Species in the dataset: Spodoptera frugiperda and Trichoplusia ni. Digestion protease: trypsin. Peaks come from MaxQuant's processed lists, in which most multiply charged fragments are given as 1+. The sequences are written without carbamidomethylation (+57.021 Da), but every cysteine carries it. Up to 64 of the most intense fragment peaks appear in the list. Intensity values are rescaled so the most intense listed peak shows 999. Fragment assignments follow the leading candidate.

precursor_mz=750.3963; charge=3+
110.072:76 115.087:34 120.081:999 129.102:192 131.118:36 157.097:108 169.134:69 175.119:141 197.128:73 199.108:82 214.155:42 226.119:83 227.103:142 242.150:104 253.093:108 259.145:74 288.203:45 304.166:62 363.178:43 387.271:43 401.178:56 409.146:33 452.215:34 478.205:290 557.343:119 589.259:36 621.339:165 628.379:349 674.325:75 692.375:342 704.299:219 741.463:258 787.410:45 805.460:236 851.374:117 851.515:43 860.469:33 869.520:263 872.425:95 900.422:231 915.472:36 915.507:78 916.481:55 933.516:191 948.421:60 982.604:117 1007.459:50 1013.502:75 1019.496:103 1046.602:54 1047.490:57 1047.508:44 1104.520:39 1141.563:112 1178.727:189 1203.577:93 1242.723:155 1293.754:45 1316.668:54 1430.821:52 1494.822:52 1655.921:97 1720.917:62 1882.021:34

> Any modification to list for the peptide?
Yes, it is modified: oxidation on M17.

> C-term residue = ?
The residue is arginine (R).

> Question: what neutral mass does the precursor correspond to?
That works out to 2248.167 Da: (m/z − 1.00728) × 3.

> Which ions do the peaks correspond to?
120.081 [immonium F], 628.379 [y6-CH4SO], 692.375 [y6], 478.205 [internal PQHD], 869.520 [y8-CH4SO], 741.463 [y7-CH4SO], 805.460 [y7], 704.299 [internal PEPQHD], 129.102 [a2], 933.516 [y8], 1178.727 [y11-CH4SO], 621.339 [y5], 1242.723 [y11], 227.103 [internal PE], 175.119 [y1], 557.343 [y5-CH4SO], 982.604 [y9-CH4SO], 157.097 [b2], 253.093 [internal HD], 242.150 [internal IQ], 1655.921 [y15-CH4SO], 1203.577 [b11], 226.119 [internal PQ], 199.108 [internal PE-CO], 915.507 [y8-H2O], 110.072 [immonium H], 674.325 [internal PQHDPV], 259.145 [y4-NH3²⁺], 197.128 [internal PV], 169.134 [internal PV-CO], 304.166 [b3], 1316.668 [b12], 1046.602 [y9], 1494.822 [y13], 1430.821 [y13-CH4SO], 1007.459 [b9], 1293.754 [y12-CH4SO], 288.203 [y2], 387.271 [y3], 363.178 [internal PQH], 214.155 [internal IQ-CO], 1104.520 [b10], 1882.021 [y17-CH4SO], 452.215 [internal PEPQ], 860.469 [y15²⁺]

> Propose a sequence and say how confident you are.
{"GVFPEPQHDPVIQIASM[Oxidation]VIR": "99%"}

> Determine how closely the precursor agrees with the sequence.
Calc. m/z 750.3964, error -0.2 ppm.